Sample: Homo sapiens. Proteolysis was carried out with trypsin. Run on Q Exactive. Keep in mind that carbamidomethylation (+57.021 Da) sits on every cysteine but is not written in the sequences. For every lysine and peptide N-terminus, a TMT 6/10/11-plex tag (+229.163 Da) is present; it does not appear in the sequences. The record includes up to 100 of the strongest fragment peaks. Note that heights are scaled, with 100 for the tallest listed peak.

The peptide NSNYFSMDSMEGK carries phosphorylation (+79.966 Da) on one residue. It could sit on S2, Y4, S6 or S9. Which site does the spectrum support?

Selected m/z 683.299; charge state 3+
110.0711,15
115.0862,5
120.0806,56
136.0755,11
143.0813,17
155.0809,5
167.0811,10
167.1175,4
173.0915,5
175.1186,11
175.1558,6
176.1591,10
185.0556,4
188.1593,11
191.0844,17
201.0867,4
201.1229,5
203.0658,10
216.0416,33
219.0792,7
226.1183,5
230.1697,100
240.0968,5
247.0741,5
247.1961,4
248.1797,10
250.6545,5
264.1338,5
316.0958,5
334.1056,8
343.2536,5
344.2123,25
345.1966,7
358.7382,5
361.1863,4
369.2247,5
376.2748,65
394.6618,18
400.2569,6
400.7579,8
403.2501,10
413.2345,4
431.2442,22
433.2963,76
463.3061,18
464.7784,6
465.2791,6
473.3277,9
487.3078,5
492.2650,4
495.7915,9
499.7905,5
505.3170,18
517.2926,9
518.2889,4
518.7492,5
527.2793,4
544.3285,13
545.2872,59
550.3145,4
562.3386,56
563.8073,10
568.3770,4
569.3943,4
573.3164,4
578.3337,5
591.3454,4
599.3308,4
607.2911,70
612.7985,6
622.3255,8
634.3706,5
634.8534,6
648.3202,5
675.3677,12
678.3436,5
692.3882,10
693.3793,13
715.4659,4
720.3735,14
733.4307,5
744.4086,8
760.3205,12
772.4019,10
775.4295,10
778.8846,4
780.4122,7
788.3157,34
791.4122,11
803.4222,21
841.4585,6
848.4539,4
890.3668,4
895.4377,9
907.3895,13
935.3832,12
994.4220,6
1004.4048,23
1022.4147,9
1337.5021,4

The evidence from b2 at 431.2442 and b3 at 545.2872 fits Y4 and not S2. A fit to b4 at 788.3157 and b5 at 935.3832 is obtained with Y4 and not with S6. The site that agrees with b4 at 788.3157, b5 at 935.3832 and b6 at 1022.4147 is Y4 and not S9. The modification is on Y4: NSNY[Phospho]FSMDSMEGK.

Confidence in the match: 99%
Peak labels: F immonium (120.0806); Y immonium (136.0755); int. DS-H2O (185.0556); int. SM-CO (191.0844); int. DS (203.0658); Y(ph) immonium (216.0416); int. SM (219.0792); whole tag (230.1697); int. MD (247.0741); int. SMD-H2O (316.0958); int. SMD (334.1056); b1 (344.2123); y1 (376.2748); a2 (403.2501); b2-H2O (413.2345); b2 (431.2442); y2 (433.2963); a3 (517.2926); b3-H2O (527.2793); y3-H2O (544.3285); b3 (545.2872); y3 (562.3386); y4-H2O (675.3677); y4 (693.3793); a4 (760.3205); y5 (780.4122); b4 (788.3157); y6 (895.4377); a5 (907.3895); b5 (935.3832); a6 (994.4220); b6-H2O (1004.4048); b6 (1022.4147); b9-H2O (1337.5021)